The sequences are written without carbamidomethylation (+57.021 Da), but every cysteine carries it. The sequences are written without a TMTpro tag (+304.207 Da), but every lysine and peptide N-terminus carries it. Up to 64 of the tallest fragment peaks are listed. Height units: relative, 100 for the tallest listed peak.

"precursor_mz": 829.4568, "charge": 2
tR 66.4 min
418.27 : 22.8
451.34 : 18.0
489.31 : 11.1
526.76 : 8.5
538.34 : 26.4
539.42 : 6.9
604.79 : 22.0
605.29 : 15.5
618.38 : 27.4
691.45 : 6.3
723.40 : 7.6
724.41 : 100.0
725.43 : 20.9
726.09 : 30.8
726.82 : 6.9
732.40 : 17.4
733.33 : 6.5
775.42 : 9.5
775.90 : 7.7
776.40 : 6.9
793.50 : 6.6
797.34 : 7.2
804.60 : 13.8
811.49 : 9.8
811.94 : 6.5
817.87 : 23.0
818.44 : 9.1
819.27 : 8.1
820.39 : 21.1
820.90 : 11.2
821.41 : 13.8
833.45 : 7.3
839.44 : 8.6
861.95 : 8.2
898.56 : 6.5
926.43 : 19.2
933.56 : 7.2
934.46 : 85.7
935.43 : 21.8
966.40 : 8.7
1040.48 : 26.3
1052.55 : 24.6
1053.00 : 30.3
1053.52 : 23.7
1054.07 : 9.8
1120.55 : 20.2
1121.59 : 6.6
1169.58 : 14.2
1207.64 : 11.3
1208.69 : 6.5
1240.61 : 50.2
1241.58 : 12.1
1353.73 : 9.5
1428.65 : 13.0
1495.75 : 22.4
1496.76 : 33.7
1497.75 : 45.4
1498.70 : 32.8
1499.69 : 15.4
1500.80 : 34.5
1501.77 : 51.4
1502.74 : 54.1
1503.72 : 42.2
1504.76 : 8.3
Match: LAENSDWSK (near certain, 99%)
PTMs: only the fixed ones; Elemental formula: C61[13C]14H118N14[15N]4O23; Calculated monoisotopic mass: 1656.8968 Da; Mass error: +1.3 ppm; Explained intensity: 44%; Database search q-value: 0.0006; Protein match: Adhesion G-protein coupled receptor G2 (EGK_20311, A0A8J8Y8Z3); Protein's organism: Macaca mulatta; Residues whose order the peaks leave open: none
Marked peaks: y3 (724.41) | b6 (934.46) | y8 (1240.61) | b3 (618.38) | y2 (538.34) | y6 (1040.48) | b1 (418.27) | b6+i (935.43) | parent-H2O²⁺ (820.39) | y3+i (725.43) | b7 (1120.55) | y5 (926.43) | y1 (451.34) | b4 (732.40) | y7 (1169.58) | y8+i (1241.58) | b8 (1207.64) | b2 (489.31) | y4 (839.44) | y2+i (539.42) | b7+i (1121.59) | b8+i (1208.69) | b4+i (733.33)

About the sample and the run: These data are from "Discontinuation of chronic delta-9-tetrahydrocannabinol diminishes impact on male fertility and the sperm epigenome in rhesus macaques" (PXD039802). Species sampled: Macaca mulatta. Adult male rhesus macaques consumed daily THC edibles with stepwise dose increases, then stopped THC; each animal served as its own control. Seminal fluid was sampled before THC, at moderate and heavy THC doses, and after discontinuation, and compared by TMT quantitative proteomics. Sample conditions: run type: fraction series; material: seminal fluid; mixed conditions: pre-THC, moderate THC, heavy THC and post-discontinuation samples plus pooled reference. Digestion was done with trypsin. Instrument of acquisition: Orbitrap Fusion. Fragment m/z values are accurate only to about 0.5.